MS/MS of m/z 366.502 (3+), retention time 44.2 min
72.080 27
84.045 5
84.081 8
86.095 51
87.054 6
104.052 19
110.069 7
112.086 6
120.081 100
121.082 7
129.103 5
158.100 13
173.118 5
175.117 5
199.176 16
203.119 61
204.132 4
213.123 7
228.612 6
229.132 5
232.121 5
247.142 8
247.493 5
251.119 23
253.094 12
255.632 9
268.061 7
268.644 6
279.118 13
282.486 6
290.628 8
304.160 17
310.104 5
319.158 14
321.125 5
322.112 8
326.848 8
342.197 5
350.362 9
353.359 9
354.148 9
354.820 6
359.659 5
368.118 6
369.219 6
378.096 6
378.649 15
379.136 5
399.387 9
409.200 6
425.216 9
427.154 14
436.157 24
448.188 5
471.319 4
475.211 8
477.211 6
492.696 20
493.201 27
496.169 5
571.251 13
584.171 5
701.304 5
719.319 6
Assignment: LIDLDADER plus a potassium ion in place of a proton (+37.956 Da), site not determined (0.90)
Protein's organism: Haloferax mediterranei
Neutral mass: 1096.484 Da
Fragment ions:
84.045,E-H2O immonium
86.095,L/I immonium
112.086,R-NH3 immonium
175.117,y1
199.176,a2
304.160,y2
322.112,y5++
342.197,b3
378.649,y6++
427.154,y7-H2O++
436.157,y7++
492.696,y8++

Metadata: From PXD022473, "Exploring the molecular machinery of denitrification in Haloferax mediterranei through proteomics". Sample origin: Haloferax mediterranei ATCC 33500. Sample conditions: strain: R-4 (ATCC 33500); material: membrane fraction (detergent micelles); genotype: wild type; treatment: anaerobic with 50 mM nitrate (denitrifying); time: 6 days anaerobic incubation; medium: 20% salt water with 0.5% yeast extract; extract: Triton X-100 solubilised membrane proteins; method: reversed-phase peptide LC, positive ESI QTOF, Auto MS/MS. Digestion enzyme: trypsin. Fragmented using CID.